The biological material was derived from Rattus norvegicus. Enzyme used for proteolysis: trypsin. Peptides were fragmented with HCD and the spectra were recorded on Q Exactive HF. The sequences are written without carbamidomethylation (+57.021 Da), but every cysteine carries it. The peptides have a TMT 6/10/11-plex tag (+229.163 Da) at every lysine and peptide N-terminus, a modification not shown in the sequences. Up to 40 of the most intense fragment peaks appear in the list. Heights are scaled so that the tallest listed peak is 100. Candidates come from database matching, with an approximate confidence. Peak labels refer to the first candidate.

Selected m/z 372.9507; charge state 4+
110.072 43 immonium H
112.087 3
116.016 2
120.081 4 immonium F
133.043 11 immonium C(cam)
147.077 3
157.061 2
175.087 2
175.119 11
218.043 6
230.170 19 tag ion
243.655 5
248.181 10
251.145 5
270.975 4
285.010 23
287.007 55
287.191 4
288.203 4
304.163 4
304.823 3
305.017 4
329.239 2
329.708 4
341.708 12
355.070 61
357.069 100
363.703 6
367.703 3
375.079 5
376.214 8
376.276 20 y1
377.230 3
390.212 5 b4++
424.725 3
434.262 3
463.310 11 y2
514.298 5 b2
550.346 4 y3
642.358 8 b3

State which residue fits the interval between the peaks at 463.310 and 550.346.
The observed gap, 87.036, agrees with the residue mass of serine (S), 87.032.

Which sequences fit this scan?
#1 FHQHCSSK (confident, 99%)

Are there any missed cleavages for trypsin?
No, none.

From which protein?
Serine/threonine-protein kinase A-Raf (Araf, P14056), residues 132 to 139.

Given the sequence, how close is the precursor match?
Calculation gives m/z 372.9500, hence an error of +1.9 ppm.

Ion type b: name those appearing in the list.
b2, b3 and b4.